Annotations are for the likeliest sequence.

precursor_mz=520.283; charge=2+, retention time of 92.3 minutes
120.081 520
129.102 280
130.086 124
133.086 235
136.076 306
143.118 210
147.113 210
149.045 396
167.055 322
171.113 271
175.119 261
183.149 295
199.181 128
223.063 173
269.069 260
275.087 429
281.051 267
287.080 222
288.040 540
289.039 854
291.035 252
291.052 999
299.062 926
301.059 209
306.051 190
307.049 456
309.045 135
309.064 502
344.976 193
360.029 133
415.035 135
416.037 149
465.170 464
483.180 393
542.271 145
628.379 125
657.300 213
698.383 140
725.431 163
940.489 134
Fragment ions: y1 175.119; y4 542.271; y5 657.300; y8 940.489; b2 171.113; a2 143.118; imm(F) 120.081; imm(Y) 136.076
Best candidate: VALVDGYFR
Probability: 85%
Next best: something unlisted [15%]
PTMs: none
Molecular formula: C49H74N12O13
Bonds covered: 5 of 8
Protein match: Tyrosine-protein kinase JAK3 (JAK3, P52333)
Neutral mass: 1038.551 Da
Peptide ends: one end was not made by the enzyme

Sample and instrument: Sample origin: Homo sapiens. Sample conditions: strain: MOLM-14; material: cells; genotype: NRAS G12C; extract: multiplexed kinase inhibitor bead enrichment. The protein sample was treated with trypsin for digestion. Precursors were fragmented using HCD; instrument: Q Exactive HF.